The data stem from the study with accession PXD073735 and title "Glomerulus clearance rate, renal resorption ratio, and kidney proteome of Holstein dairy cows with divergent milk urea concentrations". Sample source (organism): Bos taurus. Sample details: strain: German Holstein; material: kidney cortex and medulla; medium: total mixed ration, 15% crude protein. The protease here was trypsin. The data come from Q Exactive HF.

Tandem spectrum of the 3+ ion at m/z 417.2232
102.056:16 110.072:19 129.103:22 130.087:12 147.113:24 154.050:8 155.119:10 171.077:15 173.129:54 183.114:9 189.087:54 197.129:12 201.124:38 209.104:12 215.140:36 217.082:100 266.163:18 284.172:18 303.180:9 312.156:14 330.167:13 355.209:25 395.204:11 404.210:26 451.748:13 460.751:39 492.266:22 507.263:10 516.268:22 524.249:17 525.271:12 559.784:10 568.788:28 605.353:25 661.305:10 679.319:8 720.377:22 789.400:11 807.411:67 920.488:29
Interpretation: LSELSDLHAHK
How sure: high
Theoretical neutral mass: 1248.6463 Da | Explained intensity: 86% | Cleavages seen: 10 of 10 | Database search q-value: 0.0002
Labelled peaks:
SE internal 217.082
y7 807.411
SE-CO internal 189.087
a2 173.129
y8²⁺ 460.751
b2 201.124
y8 920.488
y10²⁺ 568.788
y7²⁺ 404.210
y5 605.353
y3 355.209
y1 147.113
y6 720.377
y9-H2O²⁺ 516.268
y1-H2O 129.103
y4 492.266
H immonium 110.072
y2 284.172
y2-H2O 266.163
E immonium 102.056
b3-H2O 312.156
b3 330.167
y8-H2O²⁺ 451.748
HA internal 209.104
y1-NH3 130.087
y9²⁺ 525.271
y7-H2O²⁺ 395.204
y7-H2O 789.400
y10-H2O²⁺ 559.784
y5²⁺ 303.180
b2-H2O 183.114